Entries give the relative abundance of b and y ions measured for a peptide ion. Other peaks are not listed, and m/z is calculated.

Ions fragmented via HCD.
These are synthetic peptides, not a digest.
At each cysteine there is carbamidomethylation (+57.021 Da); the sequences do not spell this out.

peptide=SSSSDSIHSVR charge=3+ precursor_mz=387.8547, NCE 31
175.071 40 b2
175.119 52 y1
249.643 34 y4^2
274.187 13 y2
349.701 17 y6^2
361.219 52 y3
407.214 15 y7^2
450.730 17 y8^2
494.246 16 y9^2
498.278 100 y4
611.362 16 y5
698.394 29 y6
813.421 30 y7
900.453 12 y8

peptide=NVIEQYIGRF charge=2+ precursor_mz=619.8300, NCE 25
166.086 16 y1
214.119 54 b2
322.187 2 y2
327.203 21 b3
379.209 19 y3
392.211 1 y6^2
456.245 6 b4
492.293 13 y4
513.274 8 y8^2
537.291 6 b9^2
562.809 2 y9^2
584.304 4 b5
655.356 20 y5
747.367 7 b6
783.415 29 y6
860.451 9 b7
912.457 72 y7
1025.542 100 y8
1073.574 5 b9

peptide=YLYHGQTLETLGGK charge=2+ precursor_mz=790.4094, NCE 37
147.113 31 y1
204.134 45 y2
261.156 100 y3
277.155 39 b2
374.240 42 y4
432.206 1 b7^2
440.218 4 b3
475.287 43 y5
570.804 45 y11^2
577.277 14 b4
604.330 18 y6
634.298 11 b5
652.336 10 y12^2
708.878 2 y13^2
717.414 11 y7
762.357 12 b6
818.462 16 y8
863.405 18 b7
946.520 7 y9
976.489 11 b8
1003.542 58 y10
1105.531 14 b9
1140.601 19 y11
1206.579 5 b10
1303.664 6 y12
1376.684 2 b12
1433.706 1 b13

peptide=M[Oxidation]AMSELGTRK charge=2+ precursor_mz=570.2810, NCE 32
147.113 11 y1
219.080 64 b2
287.687 1 y5^2
303.214 4 y2
350.120 47 b3
352.208 2 y6^2
395.725 5 y7^2
404.262 5 y3
437.152 4 b4
496.763 7 y9^2
497.228 2 b9^2
566.195 4 b5
574.367 39 y5
679.279 1 b6
703.410 26 y6
790.442 100 y7
921.482 68 y8
992.519 16 y9

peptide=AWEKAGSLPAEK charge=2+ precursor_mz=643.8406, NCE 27
147.113 19 y1
258.124 73 b2
276.155 15 y2
347.193 5 y3
387.166 26 b3
444.245 75 y4
450.761 23 y9^2
470.748 4 b9^2
506.267 23 b10^2
515.282 41 y10^2
557.329 7 y5
570.788 2 b11^2
586.298 30 b5
608.322 28 y11^2
701.383 68 y7
730.352 4 b7
772.420 100 y8
843.436 26 b8
900.515 51 y9
940.489 4 b9
1011.526 13 b10
1029.557 46 y10
1140.568 14 b11

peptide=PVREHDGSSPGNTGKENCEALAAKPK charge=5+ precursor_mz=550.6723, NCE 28
147.113 4 y1
197.128 2 b2
222.152 1 y4^2
244.166 16 y2
257.671 13 y5^2
314.213 18 y6^2
349.732 6 y7^2
367.683 2 b6^2
372.261 7 y3
411.858 2 b12^3
439.709 4 b8^2
443.298 34 y4
445.541 5 b13^3
483.225 21 b9^2
514.335 100 y5
531.752 4 b10^2
550.261 2 b16^3
560.263 19 b11^2
588.275 15 b17^3
595.637 7 y17^3
617.284 23 b12^2
627.419 56 y6
641.619 28 b18^3
667.808 8 b13^2
684.633 46 b19^3
696.319 10 b14^2
698.456 27 y7
708.312 54 b20^3
746.006 3 b21^3
760.366 4 b15^2
965.444 6 b9
1061.964 2 b20^2
1958.960 2 y19

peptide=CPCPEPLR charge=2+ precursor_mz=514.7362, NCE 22
175.119 10 y1
258.091 23 b2
306.179 8 y5^2
385.256 32 y3
386.195 84 y6^2
418.121 48 b3
434.721 38 y7^2
611.351 100 y5
644.217 9 b5
771.382 37 y6
854.354 5 b7
868.435 5 y7

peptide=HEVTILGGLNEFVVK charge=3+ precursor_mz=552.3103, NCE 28
147.113 18 y1
246.181 12 y2
267.109 8 b2
345.250 6 y3
347.200 14 b6^2
366.177 8 b3
368.205 2 y6^2
375.711 14 b7^2
404.222 9 b8^2
424.747 7 y7^2
453.258 1 y8^2
467.225 23 b4
481.769 5 y9^2
492.318 13 y4
538.311 8 y10^2
580.309 100 b5
582.306 11 b11^2
621.361 14 y5
693.393 21 b6
735.404 66 y6
750.414 8 b7
807.436 38 b8
848.488 11 y7
905.509 22 y8
920.520 2 b9
962.531 88 y9
1075.615 7 y10
1163.605 3 b11

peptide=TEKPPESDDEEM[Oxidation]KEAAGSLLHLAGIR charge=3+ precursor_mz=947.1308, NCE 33
175.119 51 y1
231.098 34 b2
333.706 18 y6^2
345.224 27 y3
359.193 15 b3
416.262 40 y4
456.245 33 b4
529.346 53 y5
666.405 74 y6
779.489 53 y7
892.573 24 y8
979.605 26 y9
1036.626 96 y10
1107.663 78 y11
1178.700 77 y12
1192.574 54 y22^2
1241.100 100 y23^2
1307.743 57 y13
1435.838 19 y14

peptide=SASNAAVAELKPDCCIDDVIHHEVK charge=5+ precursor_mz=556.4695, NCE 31
147.113 51 y1
159.076 27 b2
246.181 33 y2
360.151 19 b4
375.224 8 y3
381.716 10 y6^2
431.188 86 b5
431.251 10 y7^2
488.764 30 y8^2
502.226 64 b6
512.283 45 y4
546.278 33 y9^2
579.596 9 y14^3
601.294 19 b7
602.820 19 y10^2
622.294 14 y15^3
649.342 45 y5
659.989 20 y16^3
682.835 10 y11^2
703.003 16 y17^3
726.682 71 y18^3
759.705 30 y19^3
762.426 26 y6
762.850 14 y12^2
868.890 100 y14^2
932.938 8 y15^2
976.521 9 y8
1091.548 18 y9

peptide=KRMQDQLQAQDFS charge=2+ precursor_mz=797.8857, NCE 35
253.118 29 y2
394.198 11 b6^2
450.740 24 b7^2
514.769 27 b8^2
544.302 16 b4
550.287 14 b9^2
614.317 10 b10^2
659.329 100 b5
671.830 32 b11^2
745.364 8 b12^2
787.388 45 b6
900.472 53 b7
1028.531 65 b8
1099.568 29 b9
1227.626 13 b10
1342.653 13 b11